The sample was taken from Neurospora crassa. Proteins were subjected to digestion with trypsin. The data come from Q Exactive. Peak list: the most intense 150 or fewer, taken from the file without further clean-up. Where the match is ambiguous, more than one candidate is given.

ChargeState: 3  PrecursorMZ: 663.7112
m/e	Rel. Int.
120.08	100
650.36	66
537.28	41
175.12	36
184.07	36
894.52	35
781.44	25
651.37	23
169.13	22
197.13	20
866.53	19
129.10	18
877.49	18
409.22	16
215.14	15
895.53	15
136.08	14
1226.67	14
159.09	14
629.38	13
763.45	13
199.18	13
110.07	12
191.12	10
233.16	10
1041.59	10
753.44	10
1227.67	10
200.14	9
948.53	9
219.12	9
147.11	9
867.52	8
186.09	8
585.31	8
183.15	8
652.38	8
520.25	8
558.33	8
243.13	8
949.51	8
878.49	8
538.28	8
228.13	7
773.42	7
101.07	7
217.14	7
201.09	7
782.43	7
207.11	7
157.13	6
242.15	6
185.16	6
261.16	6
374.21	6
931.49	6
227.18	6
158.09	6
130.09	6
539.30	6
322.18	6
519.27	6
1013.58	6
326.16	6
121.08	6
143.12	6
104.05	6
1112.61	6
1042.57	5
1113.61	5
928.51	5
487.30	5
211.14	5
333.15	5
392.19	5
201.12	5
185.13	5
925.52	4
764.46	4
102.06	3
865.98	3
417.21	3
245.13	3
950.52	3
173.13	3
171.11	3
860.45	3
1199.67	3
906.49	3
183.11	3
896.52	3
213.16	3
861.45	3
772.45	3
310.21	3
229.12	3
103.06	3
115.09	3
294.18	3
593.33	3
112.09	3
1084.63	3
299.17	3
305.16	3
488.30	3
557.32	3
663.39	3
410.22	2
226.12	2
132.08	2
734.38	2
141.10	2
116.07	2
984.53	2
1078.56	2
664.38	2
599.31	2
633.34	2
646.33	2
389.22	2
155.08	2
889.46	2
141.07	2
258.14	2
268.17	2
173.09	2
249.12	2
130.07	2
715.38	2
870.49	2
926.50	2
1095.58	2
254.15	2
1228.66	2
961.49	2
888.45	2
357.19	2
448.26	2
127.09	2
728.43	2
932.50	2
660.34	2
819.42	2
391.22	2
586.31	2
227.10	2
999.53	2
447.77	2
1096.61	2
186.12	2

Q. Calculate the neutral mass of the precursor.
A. (m/z − 1.00728) × 3 = 1988.112 Da.

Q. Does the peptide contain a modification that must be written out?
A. No, none to report.

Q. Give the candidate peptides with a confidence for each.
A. LEWRPVIFANILQSFR
Estimated probability: 90%

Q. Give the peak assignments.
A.
ion	m/z
immonium F	120.08
y5	650.36
y4	537.28
y1	175.12
b7	894.52
b6	781.44
y5 13C	651.37
int(PV-CO)	169.13
int(PV)	197.13
a7	866.53
y7	877.49
y3	409.22
a2	215.14
b7 13C	895.53
b10	1226.67
immonium W	159.09
y6	763.45
int(IL-CO)	199.18
int(FA-CO)	191.12
int(IF-CO)	233.16
b8	1041.59
a6	753.44
b10 13C	1227.67
int(NI-CO)	200.14
y8	948.53
int(FA)	219.12
int(AN)	186.09
b4	585.31
y4-NH3	520.25
b2	243.13
y7 13C	878.49
y4 13C	538.28
int(NI)	228.13
immonium Q	101.07
b13-NH3²⁺	782.43
int(LQ)	242.15
int(VI-CO)	185.16
int(IF)	261.16
int(IL)	227.18
y1-NH3	158.09
y9-H2O²⁺	539.30
y2	322.18
y4-H2O	519.27
immonium F 13C	121.08
int(FAN)	333.15
y3-NH3	392.19
y6 13C	764.46
immonium E	102.06
b7 13C2	896.52
int(VI)	213.16
int(PVI)	310.21
immonium R-NH3	112.09
int(ANI)	299.17
y2-NH3	305.16
y3 13C	410.22
y9-NH3	1078.56
y9	1095.58
b10 13C2	1228.66
b6²⁺	391.22
b4 13C	586.31
b7²⁺	447.77

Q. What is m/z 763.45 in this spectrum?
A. The peak at m/z 763.45 is the ion y6, which here means the last 6 residues (ILQSFR), charge 1+.

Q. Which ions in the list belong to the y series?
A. y1, y2, y3, y4, y5, y6, y7, y8 and y9.

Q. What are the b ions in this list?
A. b2, b4, b6, b7, b8 and b10.

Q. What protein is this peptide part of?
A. Guanine nucleotide-binding protein alpha-2 subunit (gna-2, Q05424), residues 68 to 83.